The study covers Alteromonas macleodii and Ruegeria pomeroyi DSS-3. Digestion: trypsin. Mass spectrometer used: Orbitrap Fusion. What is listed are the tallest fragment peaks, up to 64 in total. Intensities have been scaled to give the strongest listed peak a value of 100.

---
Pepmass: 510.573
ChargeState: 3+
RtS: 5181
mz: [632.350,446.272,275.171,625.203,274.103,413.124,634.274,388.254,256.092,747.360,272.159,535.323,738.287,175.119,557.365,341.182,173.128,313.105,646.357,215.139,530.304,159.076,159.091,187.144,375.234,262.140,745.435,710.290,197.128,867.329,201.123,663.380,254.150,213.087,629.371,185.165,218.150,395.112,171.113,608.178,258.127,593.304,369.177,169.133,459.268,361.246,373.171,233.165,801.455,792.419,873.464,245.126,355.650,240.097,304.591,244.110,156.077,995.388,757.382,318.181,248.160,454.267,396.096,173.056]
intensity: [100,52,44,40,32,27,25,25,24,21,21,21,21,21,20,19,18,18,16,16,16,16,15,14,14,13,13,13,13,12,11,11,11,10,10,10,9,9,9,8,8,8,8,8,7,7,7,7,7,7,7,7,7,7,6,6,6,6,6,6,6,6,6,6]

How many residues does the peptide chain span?
Its length is 13 residues.

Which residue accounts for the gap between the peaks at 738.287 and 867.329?
They sit 129.042 apart, and that matches glutamate (E) (residue mass 129.043).

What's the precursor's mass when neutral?
Using (m/z − 1.00728) × 3, the mass is 1528.697 Da.

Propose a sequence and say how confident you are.
C[+57.0215]DHPDIEQFIGAK (prob. 99%)

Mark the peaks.
201.123 [y2-NH3]; 218.150 [y2]; 275.171 [y3]; 313.105 [b5²⁺]; 318.181 [FIG internal]; 388.254 [y4]; 395.112 [b3-H2O]; 413.124 [b3]; 535.323 [y5]; 625.203 [b5]; 646.357 [y6-NH3]; 663.380 [y6]; 710.290 [a6]; 738.287 [b6]; 792.419 [y7]; 867.329 [b7]; 995.388 [b8]

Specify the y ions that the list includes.
y2, y3, y4, y5, y6 and y7.